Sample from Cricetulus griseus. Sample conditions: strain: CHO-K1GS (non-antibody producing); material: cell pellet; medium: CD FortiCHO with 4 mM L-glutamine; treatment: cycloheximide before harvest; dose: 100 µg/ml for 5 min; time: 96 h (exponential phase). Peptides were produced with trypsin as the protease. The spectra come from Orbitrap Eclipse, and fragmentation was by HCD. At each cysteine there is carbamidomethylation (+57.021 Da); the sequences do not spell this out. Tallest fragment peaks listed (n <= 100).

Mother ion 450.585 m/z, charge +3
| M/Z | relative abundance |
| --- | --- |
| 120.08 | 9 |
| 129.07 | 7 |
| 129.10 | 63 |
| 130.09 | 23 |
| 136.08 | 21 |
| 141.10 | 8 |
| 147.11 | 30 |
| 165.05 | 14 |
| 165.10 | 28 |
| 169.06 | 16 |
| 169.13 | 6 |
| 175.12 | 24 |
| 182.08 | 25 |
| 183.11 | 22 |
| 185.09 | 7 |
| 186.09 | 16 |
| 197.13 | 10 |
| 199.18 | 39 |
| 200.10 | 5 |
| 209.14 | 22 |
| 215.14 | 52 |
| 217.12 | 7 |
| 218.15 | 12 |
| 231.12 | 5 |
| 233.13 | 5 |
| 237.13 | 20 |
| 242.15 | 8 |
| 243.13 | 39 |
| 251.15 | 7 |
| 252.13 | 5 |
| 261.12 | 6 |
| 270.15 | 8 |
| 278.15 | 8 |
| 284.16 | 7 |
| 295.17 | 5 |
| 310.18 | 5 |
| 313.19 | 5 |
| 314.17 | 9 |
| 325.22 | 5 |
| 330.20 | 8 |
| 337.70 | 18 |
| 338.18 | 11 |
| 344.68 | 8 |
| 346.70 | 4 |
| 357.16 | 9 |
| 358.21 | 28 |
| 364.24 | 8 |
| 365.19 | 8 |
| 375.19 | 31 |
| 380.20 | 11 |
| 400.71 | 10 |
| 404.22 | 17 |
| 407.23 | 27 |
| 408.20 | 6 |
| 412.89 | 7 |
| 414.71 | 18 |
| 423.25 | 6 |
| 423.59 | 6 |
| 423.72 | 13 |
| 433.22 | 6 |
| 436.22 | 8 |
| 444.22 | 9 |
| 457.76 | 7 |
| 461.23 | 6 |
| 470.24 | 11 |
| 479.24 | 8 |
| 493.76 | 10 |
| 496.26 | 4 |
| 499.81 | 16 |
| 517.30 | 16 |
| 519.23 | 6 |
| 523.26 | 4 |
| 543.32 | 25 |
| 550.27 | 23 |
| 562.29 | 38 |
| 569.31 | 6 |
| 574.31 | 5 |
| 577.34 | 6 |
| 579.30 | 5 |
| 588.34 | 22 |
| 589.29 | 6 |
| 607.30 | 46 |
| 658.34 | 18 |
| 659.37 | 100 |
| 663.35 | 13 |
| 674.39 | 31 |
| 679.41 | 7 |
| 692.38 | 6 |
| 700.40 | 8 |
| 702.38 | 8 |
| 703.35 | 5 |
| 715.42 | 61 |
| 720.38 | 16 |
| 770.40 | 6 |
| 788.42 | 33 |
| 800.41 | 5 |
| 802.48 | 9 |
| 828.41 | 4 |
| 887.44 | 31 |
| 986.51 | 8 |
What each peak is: {"147.11": "y1 +K", "278.15": "y2 +M", "365.19": "y3 +S", "436.22": "y4 +A", "550.27": "y5 +N", "663.35": "y6 +L", "800.41": "y7 +H", "400.71": "y7^2", "887.44": "y8 +S", "444.22": "y8^2", "986.51": "y9 +V", "493.76": "y9^2", "562.29": "y10^2 +H", "375.19": "y10^3", "412.89": "y11^3 +I", "364.24": "b3 +LIH", "457.76": "b8^2", "129.10": "y1-H2O", "130.09": "y1-NH3", "261.12": "y2-NH3", "199.18": "a2"}
Top hit: LIHVSHLNASMK
Confidence: 99%
Also possible: n/a
Bond coverage: 11 of 11 | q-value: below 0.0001 | From protein: NADH dehydrogenase [ubiquinone] 1 alpha subcomplex subunit 9, mitochondrial (Ndufa9, G3GUK6) | Residues: 164-175 | Species: Cricetulus griseus | Order not shown by the fragments: none
Probable second peptide in the scan: LEAALGEAK [z=2] - y2 218.15, b2 243.13, b3 314.17, y4 404.22, y5 517.30, y6 588.34, y7 659.37, y8 788.42